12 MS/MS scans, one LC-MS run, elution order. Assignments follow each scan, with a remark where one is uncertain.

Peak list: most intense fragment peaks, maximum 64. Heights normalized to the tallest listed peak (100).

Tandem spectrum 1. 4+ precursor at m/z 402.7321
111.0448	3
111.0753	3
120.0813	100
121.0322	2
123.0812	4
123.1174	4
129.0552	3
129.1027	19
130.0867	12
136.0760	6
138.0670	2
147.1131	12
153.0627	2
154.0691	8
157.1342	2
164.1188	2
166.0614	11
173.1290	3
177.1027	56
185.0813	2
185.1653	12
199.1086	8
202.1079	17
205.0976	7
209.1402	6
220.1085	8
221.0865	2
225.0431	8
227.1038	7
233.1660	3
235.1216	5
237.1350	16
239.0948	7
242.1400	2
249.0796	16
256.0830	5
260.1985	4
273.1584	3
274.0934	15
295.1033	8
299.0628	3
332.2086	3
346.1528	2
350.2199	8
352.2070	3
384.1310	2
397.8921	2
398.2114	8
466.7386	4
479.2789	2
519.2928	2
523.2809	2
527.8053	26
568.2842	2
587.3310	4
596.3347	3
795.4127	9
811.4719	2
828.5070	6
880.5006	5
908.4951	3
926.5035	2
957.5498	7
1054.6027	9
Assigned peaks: 120.0813 is imm(F), 177.1027 is a2, 527.8053 is y9^2, 129.1027 is y1-H2O, 237.1350 is int(VH), 147.1131 is y1, 130.0867 is y1-NH3, 1054.6027 is y9, 199.1086 is int(PE-CO), 350.2199 is int(IVH), 957.5498 is y8, 205.0976 is b2, 227.1038 is int(PE), 828.5070 is y7, 209.1402 is int(VH-CO), 235.1216 is int(HP), 587.3310 is y10-H2O^2, 260.1985 is y2, 352.2070 is y9^3, 596.3347 is y10^2, 397.8921 is y10^3, 479.2789 is y8^2, 519.2928 is y9-NH3^2, 568.2842 is int(PEANR)
First choice: GFIVHPEANRVQIK 0.99
Source protein: Large ribosomal subunit protein uL23 (rplW, A0A0K2G9I7)
Specificity: one end was not made by the enzyme

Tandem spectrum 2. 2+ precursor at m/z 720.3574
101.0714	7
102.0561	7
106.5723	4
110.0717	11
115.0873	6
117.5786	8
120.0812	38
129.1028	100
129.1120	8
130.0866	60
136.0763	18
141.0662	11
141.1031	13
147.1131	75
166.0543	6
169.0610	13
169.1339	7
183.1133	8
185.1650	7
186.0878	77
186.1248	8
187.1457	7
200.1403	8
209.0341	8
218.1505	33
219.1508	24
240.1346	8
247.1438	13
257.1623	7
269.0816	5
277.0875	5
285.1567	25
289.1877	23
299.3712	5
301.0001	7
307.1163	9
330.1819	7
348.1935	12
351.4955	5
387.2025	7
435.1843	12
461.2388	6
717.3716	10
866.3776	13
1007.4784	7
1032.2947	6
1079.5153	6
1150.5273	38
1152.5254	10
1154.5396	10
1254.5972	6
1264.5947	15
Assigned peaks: 129.1028 is y1-H2O, 186.0878 is b2, 147.1131 is y1, 130.0866 is y1-NH3, 1150.5273 is b10, 120.0812 is imm(F), 218.1505 is y2, 285.1567 is b3, 219.1508 is int(VF-CO), 289.1877 is y3, 247.1438 is int(VF), 169.0610 is b2-NH3, 717.3716 is b6, 129.1120 is imm(R), 200.1403 is y2-H2O, 102.0561 is imm(E), 257.1623 is a3, 461.2388 is y5
First choice: ANVFERNFGDAAK selected as M+1 0.99
Source protein: Uncharacterized protein (NITMOv2_1180, A0A0K2G9G2)

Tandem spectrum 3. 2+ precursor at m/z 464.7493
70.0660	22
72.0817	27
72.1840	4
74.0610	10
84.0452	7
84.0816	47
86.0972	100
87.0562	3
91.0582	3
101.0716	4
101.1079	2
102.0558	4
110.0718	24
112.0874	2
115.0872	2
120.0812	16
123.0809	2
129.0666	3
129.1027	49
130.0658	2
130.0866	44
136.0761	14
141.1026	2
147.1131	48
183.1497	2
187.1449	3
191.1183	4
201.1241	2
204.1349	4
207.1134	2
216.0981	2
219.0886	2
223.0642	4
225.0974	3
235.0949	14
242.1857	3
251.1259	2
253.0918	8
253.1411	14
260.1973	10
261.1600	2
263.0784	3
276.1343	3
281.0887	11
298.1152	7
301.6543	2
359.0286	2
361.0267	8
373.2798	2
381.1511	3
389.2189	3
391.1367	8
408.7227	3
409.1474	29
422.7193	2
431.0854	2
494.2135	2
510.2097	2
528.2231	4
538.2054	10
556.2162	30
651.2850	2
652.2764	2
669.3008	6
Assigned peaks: 86.0972 is imm(L/I), 129.1027 is y1-H2O, 147.1131 is y1, 84.0816 is imm(K-NH3), 130.0866 is y1-NH3, 556.2162 is b4, 409.1474 is b3, 110.0718 is imm(H), 120.0812 is imm(F), 281.0887 is b2, 260.1973 is y2, 538.2054 is b4-H2O, 253.0918 is a2, 391.1367 is b3-H2O, 84.0452 is imm(Q-NH3), 669.3008 is b5, 101.0716 is imm(Q), 528.2231 is a4, 263.0784 is b2-H2O, 276.1343 is int(QF), 242.1857 is y2-H2O, 389.2189 is int(QFL), 381.1511 is a3, 101.1079 is imm(K), 261.1600 is int(FL), 652.2764 is b5-NH3, 651.2850 is b5-H2O, 373.2798 is y3
First choice: (+27.99)-DHQFLLK 0.85
Source protein: Glutamine synthetase (glnA, A0A0K2G9R8)

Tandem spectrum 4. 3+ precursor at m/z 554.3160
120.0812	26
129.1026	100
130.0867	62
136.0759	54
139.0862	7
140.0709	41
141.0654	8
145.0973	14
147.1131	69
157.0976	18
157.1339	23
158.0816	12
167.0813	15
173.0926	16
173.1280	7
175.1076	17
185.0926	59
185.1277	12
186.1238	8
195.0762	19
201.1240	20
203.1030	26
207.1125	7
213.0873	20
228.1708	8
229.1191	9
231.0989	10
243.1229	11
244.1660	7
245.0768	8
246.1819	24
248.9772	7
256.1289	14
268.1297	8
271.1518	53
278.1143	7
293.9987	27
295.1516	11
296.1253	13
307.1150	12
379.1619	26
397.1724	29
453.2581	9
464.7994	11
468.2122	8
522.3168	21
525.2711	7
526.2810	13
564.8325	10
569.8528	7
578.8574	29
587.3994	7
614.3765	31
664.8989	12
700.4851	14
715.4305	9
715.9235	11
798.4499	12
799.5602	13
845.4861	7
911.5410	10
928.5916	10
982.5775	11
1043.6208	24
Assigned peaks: 129.1026 is y1-H2O, 147.1131 is y1, 130.0867 is y1-NH3, 614.3765 is y11^2, 578.8574 is y10^2, 203.1030 is a2, 246.1819 is y2, 1043.6208 is y9, 522.3168 is y9^2, 213.0873 is b2-H2O, 700.4851 is y6, 799.5602 is y7, 664.8989 is y12^2, 464.7994 is y8^2, 928.5916 is y8, 231.0989 is b2, 715.4305 is y13^2, 228.1708 is y2-H2O, 569.8528 is y10-H2O^2, 587.3994 is y5
First choice: ETTTALDEVLRGKVK selected as M+1 0.99
Source protein: DNA-directed RNA polymerase subunit omega (rpoZ, A0A0K2GC18)

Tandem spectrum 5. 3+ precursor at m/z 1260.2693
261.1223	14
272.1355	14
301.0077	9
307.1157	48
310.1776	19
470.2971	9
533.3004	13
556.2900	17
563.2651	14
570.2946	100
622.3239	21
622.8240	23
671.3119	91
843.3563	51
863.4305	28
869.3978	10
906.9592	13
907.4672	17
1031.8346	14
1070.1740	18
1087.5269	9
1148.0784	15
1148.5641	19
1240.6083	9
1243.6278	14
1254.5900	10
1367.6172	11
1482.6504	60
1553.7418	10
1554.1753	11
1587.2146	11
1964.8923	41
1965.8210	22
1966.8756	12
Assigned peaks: 570.2946 is y4, 671.3119 is b6, 1482.6504 is b13, 843.3563 is b8, 1964.8923 is b18, 310.1776 is y2, 907.4672 is y14^2 M+1, 556.2900 is b5, 1148.0784 is y19^2, 261.1223 is int(PY), 272.1355 is b2, 906.9592 is y14^2, 1367.6172 is b12, 869.3978 is y7, 1553.7418 is y26^2, 1240.6083 is y10
First choice: DRGINDGDYVYVDGNPVDRPYRGWKPSDPYYK selected as M+2 0.90

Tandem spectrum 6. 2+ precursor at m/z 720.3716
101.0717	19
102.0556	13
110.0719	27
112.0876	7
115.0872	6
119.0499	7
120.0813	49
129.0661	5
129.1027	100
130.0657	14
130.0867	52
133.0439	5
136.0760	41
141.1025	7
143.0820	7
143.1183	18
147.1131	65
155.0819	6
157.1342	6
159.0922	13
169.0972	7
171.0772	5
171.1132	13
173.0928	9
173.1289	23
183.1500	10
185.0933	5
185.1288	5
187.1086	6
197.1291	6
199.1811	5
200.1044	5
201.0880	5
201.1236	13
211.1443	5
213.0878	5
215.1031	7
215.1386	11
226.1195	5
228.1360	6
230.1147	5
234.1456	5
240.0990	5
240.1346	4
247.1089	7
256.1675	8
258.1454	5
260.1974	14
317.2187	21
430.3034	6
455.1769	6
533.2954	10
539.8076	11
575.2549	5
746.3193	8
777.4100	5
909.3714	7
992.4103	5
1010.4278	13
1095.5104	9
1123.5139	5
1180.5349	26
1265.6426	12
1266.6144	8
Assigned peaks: 129.1027 is y1-H2O, 147.1131 is y1, 130.0867 is y1-NH3, 120.0813 is imm(F), 136.0760 is imm(Y), 1180.5349 is b11, 317.2187 is y3, 143.1183 is int(LG-CO), 260.1974 is y2, 171.1132 is int(LG), 1010.4278 is b9, 215.1386 is int(TL), 539.8076 is y10^2, 746.3193 is b7, 112.0876 is imm(R-NH3), 247.1089 is b2, 909.3714 is b8, 430.3034 is y4, 197.1291 is int(TL-H2O), 992.4103 is b9-H2O, 1123.5139 is b10, 575.2549 is b5
First choice: (+27.99)-AFDGRGNYTLGLK 0.85
Source protein: Large ribosomal subunit protein uL5 (rplE, A0A0K2G9J7)

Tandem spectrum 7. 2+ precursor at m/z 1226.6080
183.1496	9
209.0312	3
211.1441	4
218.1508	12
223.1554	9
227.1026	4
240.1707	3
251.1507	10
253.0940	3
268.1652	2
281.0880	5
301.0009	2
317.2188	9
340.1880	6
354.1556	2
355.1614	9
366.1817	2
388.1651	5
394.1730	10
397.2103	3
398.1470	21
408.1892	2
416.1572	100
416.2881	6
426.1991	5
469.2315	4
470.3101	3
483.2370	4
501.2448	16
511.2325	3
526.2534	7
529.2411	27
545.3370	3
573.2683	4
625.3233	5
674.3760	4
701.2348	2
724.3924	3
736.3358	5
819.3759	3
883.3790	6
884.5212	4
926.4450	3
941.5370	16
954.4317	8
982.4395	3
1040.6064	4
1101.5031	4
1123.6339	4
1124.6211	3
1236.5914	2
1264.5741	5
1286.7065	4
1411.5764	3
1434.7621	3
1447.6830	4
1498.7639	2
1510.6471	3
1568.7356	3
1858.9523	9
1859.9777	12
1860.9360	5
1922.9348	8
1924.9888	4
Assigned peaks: 416.1572 is b3, 529.2411 is b4, 398.1470 is b3-H2O, 501.2448 is a4, 941.5370 is y9, 218.1508 is y2, 251.1507 is int(HL), 355.1614 is int(PEQ), 1858.9523 is y17-CH4SO, 183.1496 is int(LP-CO), 317.2188 is y3, 223.1554 is int(HL-CO), 1922.9348 is y17, 954.4317 is b8, 883.3790 is b7, 340.1880 is int(LPE), 416.2881 is y4, 736.3358 is int(PEQAFY), 426.1991 is int(PEQA), 1264.5741 is b10, 388.1651 is a3, 884.5212 is y8, 211.1441 is int(LP), 1286.7065 is y12-CH4SO, 469.2315 is int(PIEE), 1123.6339 is y11-CH4SO, 573.2683 is int(PEQAF), 1101.5031 is b9, 1040.6064 is y10, 674.3760 is y6, 227.1026 is int(PE), 397.2103 is int(GPIE), 1510.6471 is b12, 545.3370 is y5, 253.0940 is int(DH), 1411.5764 is b11, 511.2325 is b4-H2O, 926.4450 is a8, 268.1652 is int(GPI)
First choice: YDHLPEQAFYM(+15.99)VGPIEEVVAK selected as M+1 0.99
Source protein: ATP synthase subunit beta (atpD, A0A0K2G7Z8)

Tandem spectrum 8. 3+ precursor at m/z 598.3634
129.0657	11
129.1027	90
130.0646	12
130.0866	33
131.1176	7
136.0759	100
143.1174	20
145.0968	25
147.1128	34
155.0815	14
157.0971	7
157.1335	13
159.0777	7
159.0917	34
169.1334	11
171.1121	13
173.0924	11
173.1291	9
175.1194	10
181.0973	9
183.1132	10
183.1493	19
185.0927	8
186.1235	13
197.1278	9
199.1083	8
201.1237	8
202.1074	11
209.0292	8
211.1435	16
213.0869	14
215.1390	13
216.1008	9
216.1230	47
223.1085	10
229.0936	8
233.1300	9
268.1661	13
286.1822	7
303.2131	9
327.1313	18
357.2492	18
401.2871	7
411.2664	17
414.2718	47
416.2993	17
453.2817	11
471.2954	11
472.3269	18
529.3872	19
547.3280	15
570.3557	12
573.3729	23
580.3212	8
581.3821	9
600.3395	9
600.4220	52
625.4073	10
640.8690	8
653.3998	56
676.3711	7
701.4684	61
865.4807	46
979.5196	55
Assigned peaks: 129.1027 is y1-H2O, 701.4684 is y6, 653.3998 is b5, 979.5196 is b8, 600.4220 is y5, 865.4807 is b7, 147.1128 is y1, 130.0866 is y1-NH3, 529.3872 is y4, 327.1313 is int(PDN), 411.2664 is b3, 416.2993 is y3, 625.4073 is a5, 303.2131 is y2
First choice: (+27.99)-ILRIEPDNLTALIRK 0.70

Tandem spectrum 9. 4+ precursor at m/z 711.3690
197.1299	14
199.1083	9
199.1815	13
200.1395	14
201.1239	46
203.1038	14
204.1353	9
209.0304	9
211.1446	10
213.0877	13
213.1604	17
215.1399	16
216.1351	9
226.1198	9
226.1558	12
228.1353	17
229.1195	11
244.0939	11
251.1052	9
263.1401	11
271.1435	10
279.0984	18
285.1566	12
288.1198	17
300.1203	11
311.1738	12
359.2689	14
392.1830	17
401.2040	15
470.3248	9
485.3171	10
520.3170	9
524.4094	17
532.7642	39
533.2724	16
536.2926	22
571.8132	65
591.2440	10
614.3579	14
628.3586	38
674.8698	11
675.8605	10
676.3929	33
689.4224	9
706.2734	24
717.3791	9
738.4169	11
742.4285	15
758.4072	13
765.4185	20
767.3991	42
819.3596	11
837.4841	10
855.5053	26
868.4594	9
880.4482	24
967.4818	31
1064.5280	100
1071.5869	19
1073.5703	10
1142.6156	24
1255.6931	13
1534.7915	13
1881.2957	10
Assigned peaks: 1064.5280 is y9, 571.8132 is b10^2, 201.1239 is int(IS), 767.3991 is b13^2, 532.7642 is y9^2, 628.3586 is b11^2, 967.4818 is y8, 855.5053 is b7, 706.2734 is int(PSDYQD), 1142.6156 is b10, 880.4482 is y7, 536.2926 is b9^2, 765.4185 is y6, 1071.5869 is b9, 279.0984 is int(YD), 392.1830 is int(LYD), 288.1198 is int(SEA), 213.1604 is int(LV), 401.2040 is int(ISEA), 742.4285 is b6, 614.3579 is b5, 359.2689 is y3, 758.4072 is b13-H2O^2, 1255.6931 is b11, 229.1195 is int(DI), 244.0939 is int(QD), 300.1203 is int(PSD), 591.2440 is int(PSDYQ), 837.4841 is b7-H2O, 251.1052 is int(YD-CO), 199.1083 is b2-NH3, 216.1351 is b2
First choice: SKERIQISEALYDIMPSDYQDLVK selected as M+1 0.99
Source protein: Pyruvate:ferredoxin oxidoreductase, beta subunit (porB, A0A0K2G8G1)

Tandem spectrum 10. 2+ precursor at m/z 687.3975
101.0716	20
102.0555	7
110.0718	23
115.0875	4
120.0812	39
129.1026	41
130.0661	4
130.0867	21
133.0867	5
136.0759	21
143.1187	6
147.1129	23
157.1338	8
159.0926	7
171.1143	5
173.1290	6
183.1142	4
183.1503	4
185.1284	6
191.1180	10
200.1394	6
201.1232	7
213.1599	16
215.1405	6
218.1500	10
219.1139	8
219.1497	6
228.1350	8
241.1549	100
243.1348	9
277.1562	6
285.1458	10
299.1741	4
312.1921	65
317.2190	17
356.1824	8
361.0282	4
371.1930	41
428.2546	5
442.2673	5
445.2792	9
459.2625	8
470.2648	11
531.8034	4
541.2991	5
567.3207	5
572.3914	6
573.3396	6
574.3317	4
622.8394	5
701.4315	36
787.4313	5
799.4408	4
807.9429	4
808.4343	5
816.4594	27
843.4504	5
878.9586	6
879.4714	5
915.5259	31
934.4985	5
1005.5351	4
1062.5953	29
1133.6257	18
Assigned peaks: 241.1549 is b2, 312.1921 is b3, 129.1026 is y1-H2O, 120.0812 is imm(F), 701.4315 is y6, 915.5259 is y8, 1062.5953 is y9, 816.4594 is y7, 147.1129 is y1, 130.0867 is y1-NH3, 1133.6257 is y10, 317.2190 is y3, 213.1599 is a2, 191.1180 is int(AF-CO), 459.2625 is b4, 157.1338 is int(IA-CO), 219.1139 is int(AF), 102.0555 is imm(E), 572.3914 is y5, 185.1284 is int(IA), 143.1187 is int(GL-CO), 567.3207 is y10^2, 171.1143 is int(GL), 531.8034 is y9^2
First choice: (+27.99)-VIAFVDERVGLK 0.85
Source protein: Putative Quinol-cytochrome c reductase, cytochrome b subunit (NITMOv2_0735, A0A0K2G872)

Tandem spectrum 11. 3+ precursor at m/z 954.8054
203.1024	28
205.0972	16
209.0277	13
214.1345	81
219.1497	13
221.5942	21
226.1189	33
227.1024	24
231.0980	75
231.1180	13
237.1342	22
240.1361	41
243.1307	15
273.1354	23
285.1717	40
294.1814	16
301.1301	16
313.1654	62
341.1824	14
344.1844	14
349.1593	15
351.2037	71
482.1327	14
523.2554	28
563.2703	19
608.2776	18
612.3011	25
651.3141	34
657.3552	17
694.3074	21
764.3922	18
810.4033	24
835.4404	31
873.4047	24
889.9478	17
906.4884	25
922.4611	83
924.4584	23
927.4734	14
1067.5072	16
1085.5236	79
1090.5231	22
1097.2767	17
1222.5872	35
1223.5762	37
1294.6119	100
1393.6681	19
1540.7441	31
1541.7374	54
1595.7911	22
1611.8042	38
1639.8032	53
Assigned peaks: 1294.6119 is b12, 922.4611 is y9, 1085.5236 is y10, 351.2037 is y3, 1541.7374 is b14 M+1, 1639.8032 is b15, 1222.5872 is y11, 651.3141 is y6, 835.4404 is y8, 1540.7441 is b14, 523.2554 is y5, 906.4884 is b8, 273.1354 is int(HY-CO), 237.1342 is int(VH), 1393.6681 is b13, 764.3922 is y7, 1067.5072 is y10-H2O, 301.1301 is int(HY), 294.1814 is y2, 205.0972 is b2
First choice: GFGFIRLDSGEDVFVHYSALQGDGFK selected as M+1 0.99
Source protein: DNA-binding transcriptional repressor (cspE, A0A0K2GBE9)

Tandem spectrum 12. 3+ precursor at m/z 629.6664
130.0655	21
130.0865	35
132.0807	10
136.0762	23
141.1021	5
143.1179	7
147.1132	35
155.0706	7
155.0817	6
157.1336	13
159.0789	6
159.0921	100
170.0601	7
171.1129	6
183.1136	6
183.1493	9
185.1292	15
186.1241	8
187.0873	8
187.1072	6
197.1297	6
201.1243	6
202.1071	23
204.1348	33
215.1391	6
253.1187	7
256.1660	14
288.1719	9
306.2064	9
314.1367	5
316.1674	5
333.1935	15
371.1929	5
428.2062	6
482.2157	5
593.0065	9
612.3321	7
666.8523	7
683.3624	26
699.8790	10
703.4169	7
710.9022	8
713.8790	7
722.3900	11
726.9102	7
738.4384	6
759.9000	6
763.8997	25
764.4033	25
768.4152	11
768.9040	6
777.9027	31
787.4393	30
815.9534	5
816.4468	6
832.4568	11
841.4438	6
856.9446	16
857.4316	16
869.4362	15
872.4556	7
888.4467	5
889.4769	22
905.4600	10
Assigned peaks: 159.0921 is imm(W), 147.1132 is y1, 130.0865 is y1-NH3, 777.9027 is b13^2, 683.3624 is b6, 333.1935 is y2, 869.4362 is b7, 256.1660 is int(AIA), 905.4600 is y7, 187.0873 is a1, 612.3321 is b5, 713.8790 is b12^2, 428.2062 is b3, 768.9040 is b13-H2O^2, 482.2157 is b4-NH3, 316.1674 is y2-NH3, 888.4467 is y7-NH3
First choice: (+27.99)-WGRAIAWISRNSQWK 0.75

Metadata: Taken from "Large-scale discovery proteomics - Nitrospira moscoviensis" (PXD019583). The sample originates from Nitrospira moscoviensis. Conditions of this sample: strain: M-1; genome: NZ_CP011801.1; material: cells; medium: NOB mineral salts medium with nitrite; setting: membrane bioreactor, steady state; extract: membrane protein fraction (DDM solubilised). Proteolysis was carried out with trypsin. Data were collected on Q Exactive.